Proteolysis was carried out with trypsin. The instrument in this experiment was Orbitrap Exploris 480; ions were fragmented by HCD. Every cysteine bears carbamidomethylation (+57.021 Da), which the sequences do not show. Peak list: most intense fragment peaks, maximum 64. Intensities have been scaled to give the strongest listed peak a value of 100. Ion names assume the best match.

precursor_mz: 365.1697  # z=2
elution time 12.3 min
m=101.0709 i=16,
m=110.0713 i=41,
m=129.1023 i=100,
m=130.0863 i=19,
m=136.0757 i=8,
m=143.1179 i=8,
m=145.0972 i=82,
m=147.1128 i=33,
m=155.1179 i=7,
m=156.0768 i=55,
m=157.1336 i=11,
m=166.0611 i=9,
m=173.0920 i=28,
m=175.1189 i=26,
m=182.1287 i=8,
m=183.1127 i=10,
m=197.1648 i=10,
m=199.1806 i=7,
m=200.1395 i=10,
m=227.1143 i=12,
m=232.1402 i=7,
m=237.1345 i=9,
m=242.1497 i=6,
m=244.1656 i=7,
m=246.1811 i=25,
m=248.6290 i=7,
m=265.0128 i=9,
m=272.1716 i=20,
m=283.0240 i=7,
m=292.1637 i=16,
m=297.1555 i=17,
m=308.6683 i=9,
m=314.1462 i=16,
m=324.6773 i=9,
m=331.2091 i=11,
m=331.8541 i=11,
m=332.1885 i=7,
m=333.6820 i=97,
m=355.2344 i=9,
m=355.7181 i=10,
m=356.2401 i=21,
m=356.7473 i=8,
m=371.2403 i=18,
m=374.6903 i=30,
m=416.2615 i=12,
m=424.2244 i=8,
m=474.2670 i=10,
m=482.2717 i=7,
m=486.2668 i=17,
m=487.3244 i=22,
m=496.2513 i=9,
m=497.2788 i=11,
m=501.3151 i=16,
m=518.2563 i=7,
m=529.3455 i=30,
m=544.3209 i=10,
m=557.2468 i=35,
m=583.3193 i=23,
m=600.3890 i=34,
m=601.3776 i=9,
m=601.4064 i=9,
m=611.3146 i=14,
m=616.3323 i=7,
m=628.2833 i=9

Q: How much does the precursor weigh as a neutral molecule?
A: Result 728.325 Da; calc: (m/z − 1.00728) × 2.

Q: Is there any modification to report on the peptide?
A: No, none.

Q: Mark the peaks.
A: 156.0768 y1 | 227.1143 y2 | 314.1462 y3 | 557.2468 y5 | 628.2833 y6 | 173.0920 b2 | 145.0972 a2 | 110.0713 imm H

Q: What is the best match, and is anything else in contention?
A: TAGWSAH [probable]

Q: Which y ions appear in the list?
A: y1, y2, y3, y5 and y6.

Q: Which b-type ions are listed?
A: b2.

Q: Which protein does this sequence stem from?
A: Putative citrate synthase 2 (C0Q91_12260, A0AB37XDV4, Streptomyces albidoflavus), residues 324 to 330 (other genes whose proteins hold it: 2).